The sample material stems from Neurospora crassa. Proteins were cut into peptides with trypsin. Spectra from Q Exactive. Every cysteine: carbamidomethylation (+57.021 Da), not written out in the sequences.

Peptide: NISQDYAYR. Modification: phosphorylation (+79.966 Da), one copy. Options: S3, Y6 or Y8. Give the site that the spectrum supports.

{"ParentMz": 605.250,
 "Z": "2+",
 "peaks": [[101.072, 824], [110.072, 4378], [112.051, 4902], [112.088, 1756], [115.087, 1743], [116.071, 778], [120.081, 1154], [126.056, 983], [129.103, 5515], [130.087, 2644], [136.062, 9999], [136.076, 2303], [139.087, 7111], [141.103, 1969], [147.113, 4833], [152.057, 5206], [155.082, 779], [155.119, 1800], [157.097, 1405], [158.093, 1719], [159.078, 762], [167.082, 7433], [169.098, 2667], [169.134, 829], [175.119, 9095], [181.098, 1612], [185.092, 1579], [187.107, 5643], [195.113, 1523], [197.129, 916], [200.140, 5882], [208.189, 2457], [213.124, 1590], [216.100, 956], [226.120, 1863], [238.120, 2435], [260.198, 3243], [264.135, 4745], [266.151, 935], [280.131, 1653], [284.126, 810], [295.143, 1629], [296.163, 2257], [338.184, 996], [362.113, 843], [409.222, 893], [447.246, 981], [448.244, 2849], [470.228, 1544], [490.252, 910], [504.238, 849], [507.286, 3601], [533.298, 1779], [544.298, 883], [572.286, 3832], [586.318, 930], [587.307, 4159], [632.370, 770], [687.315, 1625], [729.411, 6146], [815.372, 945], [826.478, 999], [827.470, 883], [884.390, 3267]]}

Supporting ion data: y4 at 572.286, y5 at 687.315 and y6 at 815.372. Fit: S3, not Y6. S3, not Y8, is consistent with y2 at 338.184, y4 at 572.286 and y5 at 687.315. S3 bears the modification, and the peptide is NIS[+79.9663]QDYAYR.

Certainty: 99%
Labelled peaks:
immonium Q	101.072
immonium R-NH3	112.088
immonium Y	136.076
y1-NH3	158.093
y1	175.119
a2	200.140
y2	338.184
y3	409.222
y4	572.286
y5	687.315
y6	815.372
y7-H3PO4	884.390